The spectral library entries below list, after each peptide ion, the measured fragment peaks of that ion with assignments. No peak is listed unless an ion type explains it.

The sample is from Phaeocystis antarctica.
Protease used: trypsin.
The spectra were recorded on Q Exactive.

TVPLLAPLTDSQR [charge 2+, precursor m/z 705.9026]
```text
(101.07 : 15) (immonium Q)
(158.09 : 3) (y1-NH3)
(173.13 : 35) (a2)
(175.12 : 22) (y1)
(201.12 : 15) (b2)
(282.18 : 9) (internal LAP)
(324.23 : 42) (internal PLL)
(390.21 : 18) (y3)
(395.27 : 21) (internal PLLA)
(408.71 : 13) (y7++)
(816.42 : 100) (y7)
(887.46 : 44) (y8)
(1000.54 : 43) (y9)
(1113.63 : 9) (y10)
(1210.69 : 17) (y11)
```
Posterior probability: 0.99

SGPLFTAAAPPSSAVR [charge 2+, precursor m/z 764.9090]
```text
(120.08 : 20) (immonium F)
(143.12 : 61) (internal AV-CO)
(155.08 : 8) (internal GP)
(171.11 : 36) (internal AV)
(175.12 : 39) (y1)
(183.15 : 25) (internal PL-CO)
(211.14 : 15) (internal PL)
(224.10 : 11) (b3-H2O)
(242.11 : 44) (b3)
(327.20 : 24) (a4)
(337.19 : 14) (b4-H2O)
(355.20 : 11) (b4)
(358.21 : 6) (internal PLF)
(474.27 : 7) (a5)
(484.26 : 8) (b5-H2O)
(502.26 : 7) (b5)
(696.36 : 19) (y7-NH3)
(713.39 : 100) (y7)
(784.43 : 43) (y8)
(855.47 : 45) (y9)
(926.50 : 40) (y10)
(1027.55 : 63) (y11)
(1174.62 : 22) (y12)
```
Posterior probability: 0.99

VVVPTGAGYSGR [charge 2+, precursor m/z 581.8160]
```text
(136.08 : 18) (immonium Y)
(171.15 : 59) (a2)
(175.12 : 13) (y1)
(199.14 : 100) (b2)
(212.10 : 6) (internal TGA-H2O)
(230.11 : 7) (internal TGA)
(433.21 : 36) (y9++)
(539.26 : 11) (y5)
(610.29 : 7) (y6)
(667.32 : 34) (y7)
(768.36 : 30) (y8)
(865.42 : 71) (y9)
(964.48 : 10) (y10)
```
Posterior probability: 0.99